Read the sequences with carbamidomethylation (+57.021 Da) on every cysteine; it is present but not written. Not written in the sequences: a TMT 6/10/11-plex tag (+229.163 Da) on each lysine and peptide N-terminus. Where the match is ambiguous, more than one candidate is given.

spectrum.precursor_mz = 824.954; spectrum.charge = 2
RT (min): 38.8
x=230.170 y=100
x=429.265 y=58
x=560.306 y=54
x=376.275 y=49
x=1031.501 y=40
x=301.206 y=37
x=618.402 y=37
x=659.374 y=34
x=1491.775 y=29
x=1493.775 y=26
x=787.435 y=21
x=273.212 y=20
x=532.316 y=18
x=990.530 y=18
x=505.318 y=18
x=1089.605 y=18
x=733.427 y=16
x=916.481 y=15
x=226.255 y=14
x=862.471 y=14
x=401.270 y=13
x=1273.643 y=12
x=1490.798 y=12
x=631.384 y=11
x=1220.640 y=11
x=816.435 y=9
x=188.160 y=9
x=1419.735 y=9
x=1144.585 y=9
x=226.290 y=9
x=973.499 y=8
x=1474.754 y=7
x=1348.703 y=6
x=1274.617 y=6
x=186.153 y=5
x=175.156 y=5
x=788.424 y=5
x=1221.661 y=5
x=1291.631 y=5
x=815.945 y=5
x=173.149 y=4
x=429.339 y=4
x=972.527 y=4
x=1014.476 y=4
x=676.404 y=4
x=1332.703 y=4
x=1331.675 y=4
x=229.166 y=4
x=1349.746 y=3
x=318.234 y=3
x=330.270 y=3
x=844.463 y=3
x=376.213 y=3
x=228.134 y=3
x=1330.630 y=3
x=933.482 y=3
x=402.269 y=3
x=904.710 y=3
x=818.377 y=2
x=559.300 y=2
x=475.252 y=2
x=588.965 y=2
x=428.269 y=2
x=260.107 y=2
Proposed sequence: AQMVQEDLEK
Reliability: 99%
Modifications: only the fixed ones
Molecular formula: C65[13C]8H123N15[15N]2O23S
Theoretical neutral mass: 1647.8908 Da
Share of listed intensity explained: 76%
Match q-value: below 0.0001
Source protein: Moesin (MSN, P26038)
Location: 449-458
Taxon: Homo sapiens
Annotated peaks: 228.134 (int VQ), 230.170 (cleaved tag), 260.107 (int QM), 273.212 (a1), 301.206 (b1), 376.275 (y1), 401.270 (a2), 429.265 (b2), 505.318 (y2), 532.316 (a3), 560.306 (b3), 618.402 (y3), 631.384 (a4), 659.374 (b4), 733.427 (y4), 787.435 (b5), 815.945 (precursor-H2O 2+), 816.435 (precursor-NH3 2+), 844.463 (y5-H2O), 862.471 (y5), 916.481 (b6), 972.527 (y6-H2O), 973.499 (y6-NH3), 990.530 (y6), 1014.476 (b7-NH3), 1031.501 (b7), 1089.605 (y7), 1144.585 (b8), 1220.640 (y8), 1331.675 (y9-NH3), 1348.703 (y9)

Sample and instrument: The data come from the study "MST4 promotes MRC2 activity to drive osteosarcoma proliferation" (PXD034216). Biological source: Homo sapiens. The sample: strain: SaOS-2; material: osteosarcoma cells; tmt mix: MST4 overexpression and empty vector control, three replicates each. Proteolytic enzyme: trypsin. The spectra come from Orbitrap Fusion, and fragmentation was by HCD.